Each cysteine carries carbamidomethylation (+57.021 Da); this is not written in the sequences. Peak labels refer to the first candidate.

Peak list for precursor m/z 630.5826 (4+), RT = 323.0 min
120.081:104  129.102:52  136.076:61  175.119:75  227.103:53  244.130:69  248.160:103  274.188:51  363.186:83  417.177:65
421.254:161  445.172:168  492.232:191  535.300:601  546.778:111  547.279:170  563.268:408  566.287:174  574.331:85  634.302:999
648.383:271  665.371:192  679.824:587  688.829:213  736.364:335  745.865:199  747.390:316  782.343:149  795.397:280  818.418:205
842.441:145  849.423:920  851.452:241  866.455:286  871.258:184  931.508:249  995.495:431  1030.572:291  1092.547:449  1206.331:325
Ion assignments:
  248.160 y2
  363.186 y3
  492.232 y4
  563.268 y5
  634.302 y6
  747.390 y7
  818.418 y8
  931.508 y9
  1030.572 y10
  688.829 b11²⁺
  851.452 b14²⁺
  129.102 y1-H2O
  1092.547 b9-H2O
  546.778 b9-H2O²⁺
  679.824 b11-H2O²⁺
  736.364 b12-H2O²⁺
  842.441 b14-H2O²⁺
  244.130 KD internal
  120.081 immonium F
  136.076 immonium Y
Rank 1: EFKDQYLSVEHLVLALAAEDTK, strong
Modifications: none | Theoretical neutral mass: 2518.2955 Da | Explained intensity: 52% | Bond coverage: 10 of 21 | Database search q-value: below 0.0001 | Measured neutral mass: 2518.301 Da

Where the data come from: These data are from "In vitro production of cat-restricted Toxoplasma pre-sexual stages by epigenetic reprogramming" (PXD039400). Species listed for the study: Homo sapiens and Toxoplasma gondii RH. Sample details: strain: RH AP2XII-1 mAID / AP2XI-2 mAID; material: infected human foreskin fibroblast cells; genotype: AP2XII-1 and AP2XI-2 conditional double knockdown (auxin-inducible degron); treatment: indole-3-acetic acid (AP2 depletion); time: 48 h; medium: DMEM with 10% fetal bovine serum. Proteins were digested with trypsin. Measured on Q Exactive HF.